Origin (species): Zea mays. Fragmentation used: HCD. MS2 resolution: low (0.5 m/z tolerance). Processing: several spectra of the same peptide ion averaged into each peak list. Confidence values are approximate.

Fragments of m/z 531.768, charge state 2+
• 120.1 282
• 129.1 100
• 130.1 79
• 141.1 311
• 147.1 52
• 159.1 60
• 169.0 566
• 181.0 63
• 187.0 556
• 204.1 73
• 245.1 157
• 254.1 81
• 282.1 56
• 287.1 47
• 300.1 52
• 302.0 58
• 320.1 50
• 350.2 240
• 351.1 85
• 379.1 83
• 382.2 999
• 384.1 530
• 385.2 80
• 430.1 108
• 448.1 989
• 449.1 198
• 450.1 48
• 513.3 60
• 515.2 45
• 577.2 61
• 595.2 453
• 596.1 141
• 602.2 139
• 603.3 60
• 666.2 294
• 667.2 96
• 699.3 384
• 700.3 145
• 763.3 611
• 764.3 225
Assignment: EGLPAFPM[+15.9949]GK
ID confidence: confident, 99%
Could also be: none in contention
Modifications: oxidation on M8; Elemental formula: C48H75N11O14S; Theoretical neutral mass: 1061.5216 Da; Explained intensity: 70%; Order taken from the database: E1-G2
Assigned peaks: 382.2 -> y7²⁺ | 448.1 -> y4 | 763.3 -> y7 | 169.0 -> b2-H2O | 187.0 -> b2 | 595.2 -> y5 | 666.2 -> y6 | 120.1 -> immonium F | 764.3 -> y7+i | 449.1 -> y4+i | 596.1 -> y5+i | 430.1 -> y4-H2O | 129.1 -> y1-H2O | 667.2 -> y6+i | 351.1 -> y3 | 379.1 -> b4-H2O | 204.1 -> y2 | 577.2 -> y5-H2O | 159.1 -> a2 | 282.1 -> b3-H2O | 300.1 -> b3 | 147.1 -> y1